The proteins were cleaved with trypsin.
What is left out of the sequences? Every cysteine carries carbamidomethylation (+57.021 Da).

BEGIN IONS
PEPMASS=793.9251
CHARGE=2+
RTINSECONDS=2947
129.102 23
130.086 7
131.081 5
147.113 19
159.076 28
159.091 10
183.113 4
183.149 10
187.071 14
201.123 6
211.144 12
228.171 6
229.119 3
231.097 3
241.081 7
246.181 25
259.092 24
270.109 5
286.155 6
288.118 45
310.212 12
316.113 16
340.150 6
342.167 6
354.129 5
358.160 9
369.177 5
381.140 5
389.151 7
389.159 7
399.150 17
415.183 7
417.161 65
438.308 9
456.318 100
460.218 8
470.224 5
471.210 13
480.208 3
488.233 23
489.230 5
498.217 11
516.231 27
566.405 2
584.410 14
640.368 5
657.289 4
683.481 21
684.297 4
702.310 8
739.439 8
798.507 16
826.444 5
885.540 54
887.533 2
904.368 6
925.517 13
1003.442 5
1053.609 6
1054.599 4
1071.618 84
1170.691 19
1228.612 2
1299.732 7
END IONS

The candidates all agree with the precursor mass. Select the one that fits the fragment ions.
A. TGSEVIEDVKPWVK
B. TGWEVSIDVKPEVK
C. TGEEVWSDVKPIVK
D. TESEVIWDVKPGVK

The answer is C. Count of matched b and y ions: 3 for A, 3 for B, 17 for C and 3 for D.

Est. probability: 0.99
Fragment ions: y1 at 147.113, y2 at 246.181, y4 at 456.318, y5 at 584.410, y6 at 683.481, y7 at 798.507, y8 at 885.540, y9 at 1071.618, y10 at 1170.691, y11 at 1299.732, b2 at 159.076, b3 at 288.118, b4 at 417.161, b5 at 516.231, b6 at 702.310, b8 at 904.368, b9 at 1003.442, y1-H2O at 129.102, y1-NH3 at 130.086, y2-H2O at 228.171, y4-H2O at 438.308, y9-H2O at 1053.609, y9-NH3 at 1054.599, b3-H2O at 270.109, b4-H2O at 399.150, b5-H2O at 498.217, b6-H2O at 684.297, a2 at 131.081, a5 at 488.233, internal-PI-CO at 183.149, internal-GE at 187.071, internal-EV-CO at 201.123, internal-PI at 211.144, internal-EV at 229.119, internal-EE-CO at 231.097, internal-EE-H2O at 241.081, internal-EE at 259.092, internal-VW at 286.155, internal-PIV at 310.212, internal-GEE at 316.113, internal-EEV-H2O at 340.150, internal-EEV at 358.160, internal-GEEV at 415.183, immonium W at 159.091